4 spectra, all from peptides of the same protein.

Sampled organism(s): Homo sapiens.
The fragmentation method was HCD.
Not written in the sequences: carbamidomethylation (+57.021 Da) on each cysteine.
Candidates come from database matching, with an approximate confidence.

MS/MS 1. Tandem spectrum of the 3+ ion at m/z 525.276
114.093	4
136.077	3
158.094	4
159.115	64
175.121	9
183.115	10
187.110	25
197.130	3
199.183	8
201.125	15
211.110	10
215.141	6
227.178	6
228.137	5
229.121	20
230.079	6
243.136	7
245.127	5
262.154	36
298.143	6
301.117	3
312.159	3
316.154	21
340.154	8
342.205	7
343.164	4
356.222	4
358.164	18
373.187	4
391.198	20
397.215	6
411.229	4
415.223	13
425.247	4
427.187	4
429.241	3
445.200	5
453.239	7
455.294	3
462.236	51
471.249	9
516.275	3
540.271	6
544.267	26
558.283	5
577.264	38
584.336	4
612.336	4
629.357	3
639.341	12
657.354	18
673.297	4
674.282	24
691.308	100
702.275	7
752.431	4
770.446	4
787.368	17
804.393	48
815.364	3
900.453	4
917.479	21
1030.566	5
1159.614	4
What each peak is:
175.121: y1 +R
262.154: y2 +S
391.198: y3 +E
462.236: y4 +A
577.264: y5 +D
691.308: y6 +N
804.393: y7 +L
917.479: y8 +L
1030.566: y9 +I
1159.614: y10 +E
187.110: b2 +SV
316.154: b3 +E
415.223: b4 +V
544.267: b5 +E
657.354: b6 +I
158.094: y1-NH3
245.127: y2-NH3
373.187: y3-H2O
673.297: y6-H2O
674.282: y6-NH3
787.368: y7-NH3
900.453: y8-NH3
298.143: b3-H2O
397.215: b4-H2O
639.341: b6-H2O
752.431: b7-H2O
159.115: a2
516.275: a5
629.357: a6
199.183: IL-CO internal
201.125: VE-CO internal
211.110: VE-H2O internal
215.141: EI-CO internal
227.178: IL internal
228.137: LN internal
229.121: VE internal
230.079: ND internal
243.136: EI internal
301.117: NDA internal
340.154: EVE-H2O internal
342.205: VEI internal
343.164: LND internal
356.222: EIL internal
358.164: EVE internal
455.294: VEIL internal
471.249: EVEI internal
Sequence: SVEVEILLNDAESR - confident

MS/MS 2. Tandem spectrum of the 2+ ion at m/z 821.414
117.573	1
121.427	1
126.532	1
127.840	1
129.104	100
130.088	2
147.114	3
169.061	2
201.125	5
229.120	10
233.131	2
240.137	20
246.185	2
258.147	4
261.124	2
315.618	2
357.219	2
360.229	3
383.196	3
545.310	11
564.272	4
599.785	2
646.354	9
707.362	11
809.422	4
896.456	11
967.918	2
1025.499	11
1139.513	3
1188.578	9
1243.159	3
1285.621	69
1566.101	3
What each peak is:
147.114: y1 +K
246.185: y2 +V
360.229: y3 +N
545.310: y5 +GQ
646.354: y6 +T
809.422: y7 +Y
896.456: y8 +S
1025.499: y9 +E
1188.578: y10 +Y
1285.621: y11 +P
707.362: y12²⁺ +K
229.120: b2 +VE
357.219: b3 +K
129.104: y1-H2O
130.088: y1-NH3
201.125: a2
233.131: PY-CO internal
240.137: EK-H2O internal
258.147: EK internal
261.124: PY internal
Sequence: VEKPYESYTGQNVK - confident

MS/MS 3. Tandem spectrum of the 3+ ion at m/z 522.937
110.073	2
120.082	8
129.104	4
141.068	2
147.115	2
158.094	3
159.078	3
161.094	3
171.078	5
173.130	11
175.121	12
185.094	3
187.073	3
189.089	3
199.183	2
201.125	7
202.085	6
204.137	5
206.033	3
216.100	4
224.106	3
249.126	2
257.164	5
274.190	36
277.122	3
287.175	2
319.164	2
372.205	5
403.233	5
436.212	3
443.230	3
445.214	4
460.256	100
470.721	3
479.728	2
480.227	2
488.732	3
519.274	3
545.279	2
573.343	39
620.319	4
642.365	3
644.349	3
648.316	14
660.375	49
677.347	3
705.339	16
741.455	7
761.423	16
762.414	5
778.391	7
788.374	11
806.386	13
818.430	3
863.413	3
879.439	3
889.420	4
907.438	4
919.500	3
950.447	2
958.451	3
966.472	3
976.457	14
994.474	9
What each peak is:
175.121: y1 +R
274.190: y2 +V
403.233: y3 +E
460.256: y4 +G
573.343: y5 +L
287.175: y5²⁺
660.375: y6 +S
761.423: y7 +T
919.500: y9 +GT
216.100: b2 +SQ
372.205: b3 +R
519.274: b4 +F
648.316: b5 +E
705.339: b6 +G
806.386: b7 +T
907.438: b8 +T
994.474: b9 +S
158.094: y1-NH3
257.164: y2-NH3
443.230: y4-NH3
642.365: y6-H2O
788.374: b7-H2O
889.420: b8-H2O
445.214: b8-H2O²⁺
976.457: b9-H2O
488.732: b9-H2O²⁺
545.279: b10-H2O²⁺
620.319: a5
677.347: a6
778.391: a7
879.439: a8
966.472: a9
141.068: GT-H2O internal
159.078: GT internal
161.094: TS-CO internal
171.078: TS-H2O internal
173.130: SL-CO internal
187.073: EG internal
189.089: TS internal
201.125: SL internal
249.126: FE-CO internal
277.122: FE internal
120.082: immonium F
Sequence: SQRFEGTTSLGEVR - confident

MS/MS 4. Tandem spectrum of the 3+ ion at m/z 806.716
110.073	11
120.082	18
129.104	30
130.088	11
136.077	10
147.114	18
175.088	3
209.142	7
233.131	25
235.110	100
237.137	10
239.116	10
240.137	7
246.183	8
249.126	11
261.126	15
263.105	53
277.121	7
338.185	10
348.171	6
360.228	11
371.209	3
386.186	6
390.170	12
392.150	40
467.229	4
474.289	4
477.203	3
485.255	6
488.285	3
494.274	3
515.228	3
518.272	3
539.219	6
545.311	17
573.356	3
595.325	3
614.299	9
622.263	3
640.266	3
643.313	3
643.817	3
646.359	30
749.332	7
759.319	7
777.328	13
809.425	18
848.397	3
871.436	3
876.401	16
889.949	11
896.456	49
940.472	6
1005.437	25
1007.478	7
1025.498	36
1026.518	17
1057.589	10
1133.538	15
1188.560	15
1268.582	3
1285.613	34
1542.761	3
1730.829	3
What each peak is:
147.114: y1 +K
246.183: y2 +V
360.228: y3 +N
488.285: y4 +Q
545.311: y5 +G
646.359: y6 +T
809.425: y7 +Y
896.456: y8 +S
1025.498: y9 +E
1188.560: y10 +Y
1285.613: y11 +P
643.313: y11²⁺
1542.761: y13 +EK
889.949: y15²⁺ +HV
940.472: y16²⁺ +T
263.105: b2 +DF
392.150: b3 +E
539.219: b4 +F
640.266: b5 +T
777.328: b6 +H
876.401: b7 +V
1005.437: b8 +E
1133.538: b9 +K
129.104: y1-H2O
130.088: y1-NH3
1268.582: y11-NH3
622.263: b5-H2O
759.319: b6-H2O
235.110: a2
749.332: a6
848.397: a7
209.142: HV-CO internal
233.131: PY-CO internal
237.137: HV internal
239.116: TH internal
249.126: FT internal
261.126: PY internal
277.121: FE internal
338.185: THV internal
386.186: FTH internal
390.170: PYE internal
467.229: THVE internal
477.203: PYES internal
485.255: FTHV internal
494.274: HVEK internal
515.228: EFTH internal
110.073: immonium H
120.082: immonium F
136.077: immonium Y
643.817: y11²⁺ M+1
Sequence: DFEFTHVEKPYESYTGQNVK - confident

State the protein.
Vacuolar protein sorting-associated protein 26B (VPS26B, Q4G0F5).

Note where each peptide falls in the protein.
SVEVEILLNDAESR (9-22), DFEFTHVEKPYESYTGQNVK (106-125), VEKPYESYTGQNVK (112-125), SQRFEGTTSLGEVR (311-324).

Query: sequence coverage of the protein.
The peptides include 48 of the 336 residues of the protein (14%).